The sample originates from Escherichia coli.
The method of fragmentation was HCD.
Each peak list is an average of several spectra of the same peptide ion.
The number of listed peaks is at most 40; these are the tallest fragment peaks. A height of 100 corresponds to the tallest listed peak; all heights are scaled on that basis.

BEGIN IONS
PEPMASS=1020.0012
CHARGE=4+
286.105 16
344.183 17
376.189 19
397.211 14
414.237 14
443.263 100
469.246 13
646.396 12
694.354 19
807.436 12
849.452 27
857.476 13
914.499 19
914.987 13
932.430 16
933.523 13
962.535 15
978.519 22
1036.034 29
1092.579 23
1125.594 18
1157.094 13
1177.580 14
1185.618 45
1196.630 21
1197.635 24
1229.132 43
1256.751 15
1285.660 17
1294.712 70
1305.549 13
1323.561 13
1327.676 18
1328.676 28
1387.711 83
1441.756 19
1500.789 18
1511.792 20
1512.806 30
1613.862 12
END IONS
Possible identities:
1. SESLSWMQTGDTLALSGELDQDVLLPLWEMREEAVK | 90%
Matched intensity: 45% | Protein match: Intermembrane phospholipid transport system binding protein MlaB (mlaB, P64602) | Taxon: Escherichia coli | Stretches of unproven order: S1-T12, L13-A14, D22-V23, P26-L27, W28-K36
Fragment ions: 1177.580 [y9], 1387.711 [y11 +PL], 694.354 [y11++], 1500.789 [y12 +L], 1613.862 [y13 +L], 807.436 [y13++], 914.499 [y15++ +DV], 978.519 [y16++ +Q], 1036.034 [y17++ +D], 1092.579 [y18++ +L], 1157.094 [y19++ +E], 1185.618 [y20++ +G], 1229.132 [y21++ +S], 1285.660 [y22++ +L], 857.476 [y22+++], 1323.561 [b12], 286.105 [b3-H2O], 1305.549 [b12-H2O], 914.987 [y15++ 13C]